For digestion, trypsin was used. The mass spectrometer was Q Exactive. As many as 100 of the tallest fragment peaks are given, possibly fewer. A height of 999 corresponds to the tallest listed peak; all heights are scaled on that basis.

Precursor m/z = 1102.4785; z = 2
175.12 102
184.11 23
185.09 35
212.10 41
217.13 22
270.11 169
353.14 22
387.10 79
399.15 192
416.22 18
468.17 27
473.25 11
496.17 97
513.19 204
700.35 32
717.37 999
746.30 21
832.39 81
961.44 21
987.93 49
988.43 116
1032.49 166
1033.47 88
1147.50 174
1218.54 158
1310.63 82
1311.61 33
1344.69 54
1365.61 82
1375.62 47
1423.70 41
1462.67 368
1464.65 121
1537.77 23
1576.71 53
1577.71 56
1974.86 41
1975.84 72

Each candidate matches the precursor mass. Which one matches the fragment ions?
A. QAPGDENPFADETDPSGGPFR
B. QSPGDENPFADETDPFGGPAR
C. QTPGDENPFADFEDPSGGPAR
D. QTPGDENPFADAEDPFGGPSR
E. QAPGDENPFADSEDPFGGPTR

The answer is QTPGDENPFADAEDPFGGPSR, option D.

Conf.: 0.99
Fragment assignments: 175.12 = y_1; 416.22 = y_4; 473.25 = y_5; 717.37 = y_7; 832.39 = y_8; 961.44 = y_9; 1032.49 = y_10; 1147.50 = y_11; 1218.54 = y_12; 1365.61 = y_13; 1462.67 = y_14; 1576.71 = y_15; 1974.86 = y_19; 987.93 = y_19 2+; 700.35 = y_7-NH3; 212.10 = b_2-H2O; 185.09 = int. PS; 270.11 = int. PGD; 399.15 = int. PGDE; 513.19 = int. PGDEN; 988.43 = y_19 2+ isotope; 1577.71 = y_15 isotope